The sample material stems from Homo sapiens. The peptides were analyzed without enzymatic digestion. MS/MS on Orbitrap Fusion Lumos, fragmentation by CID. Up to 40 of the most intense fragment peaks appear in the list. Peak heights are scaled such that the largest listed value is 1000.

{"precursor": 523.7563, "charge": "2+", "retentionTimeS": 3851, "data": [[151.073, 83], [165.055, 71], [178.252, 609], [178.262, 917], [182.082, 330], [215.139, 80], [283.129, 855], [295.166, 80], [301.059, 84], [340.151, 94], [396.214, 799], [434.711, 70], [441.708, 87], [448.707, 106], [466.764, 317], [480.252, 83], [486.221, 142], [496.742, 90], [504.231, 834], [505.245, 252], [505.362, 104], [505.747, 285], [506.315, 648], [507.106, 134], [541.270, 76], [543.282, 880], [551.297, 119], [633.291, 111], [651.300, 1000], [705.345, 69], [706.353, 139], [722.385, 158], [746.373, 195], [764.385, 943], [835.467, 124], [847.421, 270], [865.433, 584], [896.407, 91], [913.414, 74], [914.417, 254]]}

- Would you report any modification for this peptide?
  Modifications to report: none.

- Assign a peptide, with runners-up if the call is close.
  ISSDTFITY
Probability correct: 99%

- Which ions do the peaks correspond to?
  y1 (182.082); y2 (283.129); y3 (396.214); y4 (543.282); b5 (504.231); b6 (651.300); b7 (764.385); b8 (865.433); b5-H2O (486.221); b6-H2O (633.291); b7-H2O (746.373); b8-H2O (847.421); IT internal (215.139)

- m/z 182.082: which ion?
  m/z 182.082 corresponds to y1, i.e. the last residue (Y), charge 1+.

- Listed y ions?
  y1, y2, y3 and y4.